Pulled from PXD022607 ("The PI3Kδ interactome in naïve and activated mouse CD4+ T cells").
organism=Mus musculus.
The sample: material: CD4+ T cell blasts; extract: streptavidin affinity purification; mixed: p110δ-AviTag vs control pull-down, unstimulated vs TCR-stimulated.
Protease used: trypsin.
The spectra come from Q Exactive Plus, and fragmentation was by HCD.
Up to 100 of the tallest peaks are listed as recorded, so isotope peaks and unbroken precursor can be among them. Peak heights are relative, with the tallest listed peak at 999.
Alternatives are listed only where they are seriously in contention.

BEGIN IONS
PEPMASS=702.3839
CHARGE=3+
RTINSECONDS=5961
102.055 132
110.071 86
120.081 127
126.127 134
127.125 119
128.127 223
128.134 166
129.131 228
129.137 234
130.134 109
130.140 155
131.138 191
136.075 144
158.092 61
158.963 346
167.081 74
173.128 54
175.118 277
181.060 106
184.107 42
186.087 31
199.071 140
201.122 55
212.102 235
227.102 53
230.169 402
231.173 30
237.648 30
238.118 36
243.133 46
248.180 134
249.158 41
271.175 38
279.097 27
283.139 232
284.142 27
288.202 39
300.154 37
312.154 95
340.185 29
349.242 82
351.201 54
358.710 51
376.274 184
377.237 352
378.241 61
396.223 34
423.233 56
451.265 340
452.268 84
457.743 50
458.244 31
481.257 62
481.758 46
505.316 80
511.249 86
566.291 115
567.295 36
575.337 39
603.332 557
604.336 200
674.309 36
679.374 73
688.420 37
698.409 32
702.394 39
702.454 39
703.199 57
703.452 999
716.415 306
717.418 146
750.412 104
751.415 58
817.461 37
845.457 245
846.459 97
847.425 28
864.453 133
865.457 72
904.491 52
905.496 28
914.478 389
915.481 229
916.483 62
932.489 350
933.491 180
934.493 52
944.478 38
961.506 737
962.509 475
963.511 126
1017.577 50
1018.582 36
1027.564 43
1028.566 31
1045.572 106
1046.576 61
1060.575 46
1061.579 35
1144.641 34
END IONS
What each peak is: 175.12 is y1, 288.20 is y2, 451.27 is y3, 566.29 is y4, 679.37 is y5, 750.41 is y6, 864.45 is y7, 961.51 is y8, 481.26 is y8(2+), 1060.58 is y9, 377.24 is b1, 603.33 is b3, 716.42 is b4, 845.46 is b5, 932.49 is b6, 1045.57 is b7, 1144.64 is b8, 158.09 is y1-NH3, 271.18 is y2-NH3, 847.43 is y7-NH3, 944.48 is y8-NH3, 698.41 is b4-H2O, 914.48 is b6-H2O, 1027.56 is b7-H2O, 349.24 is a1, 575.34 is a3, 688.42 is a4, 817.46 is a5, 904.49 is a6, 1017.58 is a7, 173.13 is int(SL-CO), 184.11 is int(PN-CO), 186.09 is int(NA), 201.12 is int(SL), 212.10 is int(PN), 227.10 is int(PE), 243.13 is int(EL), 279.10 is int(DY), 283.14 is int(PNA), 300.15 is int(ALD), 340.19 is int(PEL), 396.22 is int(PNAL), 511.25 is int(PNALD), 674.31 is int(PNALDY), 102.06 is imm. E, 120.08 is imm. F, 136.08 is imm. Y, 230.17 is intact tag, 126.13 is reporter ion, 127.13 is reporter ion, 128.13 is reporter ion, 128.13 is reporter ion, 129.13 is reporter ion, 129.14 is reporter ion, 130.13 is reporter ion, 130.14 is reporter ion, 131.14 is reporter ion, 231.17 is intact tag iso1, 284.14 is int(PNA) iso1, 378.24 is b1 iso1, 452.27 is y3 iso1, 481.76 is y8(2+) iso1, 567.30 is y4 iso1, 604.34 is b3 iso1, 717.42 is b4 iso1, 751.42 is y6 iso1, 846.46 is b5 iso1, 865.46 is y7 iso1, 905.50 is a6 iso1, 915.48 is b6-H2O iso1, 916.48 is b6-H2O iso2, 933.49 is b6 iso1, 934.49 is b6 iso2, 962.51 is y8 iso1, 963.51 is y8 iso2, 1018.58 is a7 iso1, 1028.57 is b7-H2O iso1, 1046.58 is b7 iso1, 1061.58 is y9 iso1
Proposed sequence: (tmt)-FPELESLVPNALDYIR - confident
PTMs: a TMT 6/10/11-plex tag on the N-terminus
Theoretical neutral mass: 2104.1407 Da
Mass error: -5.2 ppm
Bond coverage: 14 of 15
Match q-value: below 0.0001
Source protein: U4/U6 small nuclear ribonucleoprotein Prp31 (Prpf31, Q8CCF0)
Neutral mass: 2104.130 Da
Order taken from the database: P2-E3